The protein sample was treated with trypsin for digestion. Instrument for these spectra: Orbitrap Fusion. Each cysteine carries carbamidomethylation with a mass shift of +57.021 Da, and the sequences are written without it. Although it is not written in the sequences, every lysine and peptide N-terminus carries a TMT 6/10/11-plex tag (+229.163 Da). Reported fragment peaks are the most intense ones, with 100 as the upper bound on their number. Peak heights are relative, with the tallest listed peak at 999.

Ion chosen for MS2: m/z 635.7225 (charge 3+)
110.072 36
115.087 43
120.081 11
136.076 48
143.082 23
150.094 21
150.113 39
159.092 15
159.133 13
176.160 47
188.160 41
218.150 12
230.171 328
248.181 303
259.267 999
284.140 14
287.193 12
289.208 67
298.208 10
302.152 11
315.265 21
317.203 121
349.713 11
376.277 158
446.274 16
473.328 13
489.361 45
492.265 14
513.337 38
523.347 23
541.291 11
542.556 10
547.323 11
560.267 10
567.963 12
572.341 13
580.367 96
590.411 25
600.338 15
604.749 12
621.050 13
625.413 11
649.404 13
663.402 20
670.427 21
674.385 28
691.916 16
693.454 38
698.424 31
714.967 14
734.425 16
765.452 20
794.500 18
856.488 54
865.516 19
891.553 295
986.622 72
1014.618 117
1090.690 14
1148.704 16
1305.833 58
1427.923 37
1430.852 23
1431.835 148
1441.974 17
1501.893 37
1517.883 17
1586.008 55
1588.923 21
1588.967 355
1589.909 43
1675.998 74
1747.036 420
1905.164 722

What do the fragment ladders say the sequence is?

Precursor m/z 635.7225 at 3+ works out to 1904.146 Da neutral mass.

y ions, from the C-terminus, starting at water plus a proton (19.018):
y1 376.277: +357.259 = K(+229.16)
y2 523.347: +147.070 = F
y3 580.367: +57.020 = G
y4 693.454: +113.087 = L/I
y5 794.500: +101.046 = T
y6 891.553: +97.053 = P
y8 1305.833: +414.280 = a gap that could be G + K(+229.16)
y10 1588.967: +283.134 = a gap that could be P + W
Last y ion to MH+: 316.19 = S with the terminal +229.16

The b ladder begins at 1.007 (a proton) and is read from the N-terminus:
b1 317.203: +316.196 = S with the terminal +229.16
b3 600.338: +283.135 = a gap that could be P + W
b5 1014.618: +414.280 = a gap that could be G + K(+229.16)

From these steps alone: S<gap 283.135><gap 414.280>PTLGFK. Each L may be isoleucine.

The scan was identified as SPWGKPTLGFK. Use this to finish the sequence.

283.135 Da is PW, whose residues add up to 283.132.
414.280 Da is GK(tmt), whose residues add up to 414.279.
Total: 1904.149 Da calculated, 1904.146 Da from the precursor.

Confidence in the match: high
Peaks accounted for: 120.081 F immonium | 159.092 W immonium | 230.171 cleaved tag | 289.208 a1 | 317.203 b1 | 376.277 y1 | 523.347 y2 | 572.341 a3 | 580.367 y3 | 600.338 b3 | 663.402 b8++ | 691.916 b9++ | 693.454 y4 | 698.424 internal PWGK | 765.452 b10++ | 794.500 y5 | 891.553 y6 | 986.622 a5 | 1014.618 b5 | 1305.833 y8 | 1588.967 y10 | 1905.164 precursor